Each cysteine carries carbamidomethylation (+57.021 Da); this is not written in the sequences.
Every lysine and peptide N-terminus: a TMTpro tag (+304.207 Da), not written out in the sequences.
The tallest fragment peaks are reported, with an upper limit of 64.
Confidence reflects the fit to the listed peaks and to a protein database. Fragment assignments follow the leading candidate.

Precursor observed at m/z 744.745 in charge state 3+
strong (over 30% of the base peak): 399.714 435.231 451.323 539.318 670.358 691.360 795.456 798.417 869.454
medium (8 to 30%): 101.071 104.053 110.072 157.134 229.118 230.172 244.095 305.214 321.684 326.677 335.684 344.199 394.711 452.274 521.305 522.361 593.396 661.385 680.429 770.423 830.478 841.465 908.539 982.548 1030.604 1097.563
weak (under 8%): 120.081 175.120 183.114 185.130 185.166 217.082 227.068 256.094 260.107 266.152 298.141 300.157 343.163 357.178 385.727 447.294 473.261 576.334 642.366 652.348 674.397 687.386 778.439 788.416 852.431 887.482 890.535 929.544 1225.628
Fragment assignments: 175.120 y1; 305.214 whole tag; 447.294 b2; 576.334 b3; 674.397 y6; 691.360 b4; 788.416 b5; 830.478 y8; 887.482 b6; 929.544 y9; 1030.604 y10
Potential peptides:
  AAEDPVSEVTVGVSVLAER (prob. 0.99)
Mods: only the fixed ones
Monoisotopic mass: 2231.1970 Da
Bond coverage: 10 of 18
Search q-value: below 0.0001
Organism: Mus musculus

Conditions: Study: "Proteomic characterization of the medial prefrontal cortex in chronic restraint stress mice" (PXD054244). Sample source (organism): Mus musculus. Recorded for this sample: material: medial prefrontal cortex. Digestion: trypsin. MS/MS acquired on Orbitrap Fusion Lumos.